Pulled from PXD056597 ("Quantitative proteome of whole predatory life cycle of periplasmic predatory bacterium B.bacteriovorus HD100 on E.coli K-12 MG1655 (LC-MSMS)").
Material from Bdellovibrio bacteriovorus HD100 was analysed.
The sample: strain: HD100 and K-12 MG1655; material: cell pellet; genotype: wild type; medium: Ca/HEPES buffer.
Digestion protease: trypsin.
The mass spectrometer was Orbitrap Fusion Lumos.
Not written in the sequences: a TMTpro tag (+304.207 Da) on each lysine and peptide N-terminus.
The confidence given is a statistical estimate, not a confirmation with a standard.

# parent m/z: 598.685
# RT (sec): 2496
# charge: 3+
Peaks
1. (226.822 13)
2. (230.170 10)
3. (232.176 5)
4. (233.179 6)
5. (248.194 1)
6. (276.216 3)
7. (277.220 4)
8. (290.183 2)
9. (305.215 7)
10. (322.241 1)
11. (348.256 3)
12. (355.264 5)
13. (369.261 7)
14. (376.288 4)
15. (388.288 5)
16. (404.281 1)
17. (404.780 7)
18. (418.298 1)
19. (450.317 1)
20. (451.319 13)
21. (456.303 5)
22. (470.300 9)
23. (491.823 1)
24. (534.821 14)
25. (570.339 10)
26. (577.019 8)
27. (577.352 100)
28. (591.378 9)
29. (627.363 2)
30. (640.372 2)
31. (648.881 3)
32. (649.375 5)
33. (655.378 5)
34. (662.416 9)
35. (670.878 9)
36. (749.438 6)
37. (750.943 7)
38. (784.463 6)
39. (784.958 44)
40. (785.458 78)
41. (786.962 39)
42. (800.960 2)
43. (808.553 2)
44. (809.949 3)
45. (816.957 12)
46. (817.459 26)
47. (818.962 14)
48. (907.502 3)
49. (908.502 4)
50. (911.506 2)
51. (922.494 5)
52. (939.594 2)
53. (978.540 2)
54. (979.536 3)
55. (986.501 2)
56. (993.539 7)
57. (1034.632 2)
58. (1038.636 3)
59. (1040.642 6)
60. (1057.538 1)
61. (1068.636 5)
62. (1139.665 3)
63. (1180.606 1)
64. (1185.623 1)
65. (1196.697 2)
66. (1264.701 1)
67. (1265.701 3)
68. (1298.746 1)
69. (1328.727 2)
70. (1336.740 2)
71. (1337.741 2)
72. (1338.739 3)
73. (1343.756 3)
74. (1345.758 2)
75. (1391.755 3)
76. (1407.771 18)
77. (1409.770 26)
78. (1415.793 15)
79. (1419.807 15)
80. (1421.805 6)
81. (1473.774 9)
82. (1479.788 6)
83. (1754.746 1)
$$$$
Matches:
1. KAMEAGM[Oxidation]K: 90%
Formula: C59[13C]21H139N13[15N]6O21S2; Matched intensity: 32%; Cleavages seen: 7 of 7; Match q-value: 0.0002; Protein's organism: Bdellovibrio bacteriovorus; Residues the ladder does not order: none
Assigned peaks: 451.319 -> y1; 655.378 -> y3; 986.501 -> y6; 1057.538 -> y7; 369.261 -> b1++; 808.553 -> b2; 404.780 -> b2++; 939.594 -> b3; 470.300 -> b3++; 1068.636 -> b4; 534.821 -> b4++; 1139.665 -> b5; 570.339 -> b5++; 1196.697 -> b6; 591.378 -> y3-CH4SO; 662.416 -> y4-CH4SO; 922.494 -> y6-CH4SO; 993.539 -> y7-CH4SO; 1040.642 -> a4; 577.352 -> precursor-CH4SO+++; 305.215 -> intact tag